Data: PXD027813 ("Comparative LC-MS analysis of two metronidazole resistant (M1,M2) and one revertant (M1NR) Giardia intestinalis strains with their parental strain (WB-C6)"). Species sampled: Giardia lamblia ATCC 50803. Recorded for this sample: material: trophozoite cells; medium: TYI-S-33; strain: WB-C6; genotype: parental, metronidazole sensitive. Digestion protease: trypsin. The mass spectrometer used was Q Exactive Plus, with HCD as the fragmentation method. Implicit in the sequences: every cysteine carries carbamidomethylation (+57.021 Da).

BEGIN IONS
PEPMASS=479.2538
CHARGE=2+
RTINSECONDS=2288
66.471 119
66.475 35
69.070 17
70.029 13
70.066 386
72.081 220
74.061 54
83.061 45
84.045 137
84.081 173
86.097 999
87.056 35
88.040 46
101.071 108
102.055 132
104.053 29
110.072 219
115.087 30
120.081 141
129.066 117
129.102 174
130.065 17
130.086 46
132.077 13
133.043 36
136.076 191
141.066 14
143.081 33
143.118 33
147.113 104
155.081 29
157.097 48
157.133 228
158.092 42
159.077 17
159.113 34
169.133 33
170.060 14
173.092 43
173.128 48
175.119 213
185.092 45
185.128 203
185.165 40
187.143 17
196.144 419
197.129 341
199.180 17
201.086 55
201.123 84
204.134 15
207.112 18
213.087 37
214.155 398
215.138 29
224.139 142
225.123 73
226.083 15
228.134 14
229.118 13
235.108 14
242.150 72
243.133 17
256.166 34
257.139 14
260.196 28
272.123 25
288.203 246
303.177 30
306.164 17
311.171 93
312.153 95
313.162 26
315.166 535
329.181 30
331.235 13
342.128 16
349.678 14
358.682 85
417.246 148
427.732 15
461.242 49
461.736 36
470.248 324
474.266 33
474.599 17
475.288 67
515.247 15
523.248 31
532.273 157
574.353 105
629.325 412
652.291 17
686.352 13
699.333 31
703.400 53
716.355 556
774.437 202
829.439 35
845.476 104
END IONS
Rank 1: QISPDELR, 99%
Precursor mass error: +0.4 ppm; Bond coverage: 7 of 7; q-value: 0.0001; Protein match: Heat-shock protein (GL50803_0016412, A8BQB8); Position in protein: 259-266; Neutral mass: 956.493 Da
Peak assignments:
175.12: y1
288.20: y2
417.25: y3
532.27: y4
629.33: y5
315.17: y5^2+
716.36: y6
358.68: y6^2+
829.44: y7
242.15: b2
329.18: b3
158.09: y1-NH3
515.25: y4-NH3
306.16: y5-H2O^2+
699.33: y6-NH3
349.68: y6-H2O^2+
224.14: b2-H2O
225.12: b2-NH3
311.17: b3-H2O
312.15: b3-NH3
523.25: b5-H2O
652.29: b6-H2O
101.07: a1
214.16: a2
470.25: precursor-H2O^2+
157.10: int. SP-CO
173.13: int. IS-CO
185.09: int. SP
201.12: int. IS
213.09: int. PD
215.14: int. EL-CO
243.13: int. EL
342.13: int. PDE
70.07: immonium P
84.05: immonium E-H2O
86.10: immonium L/I
88.04: immonium D
102.06: immonium E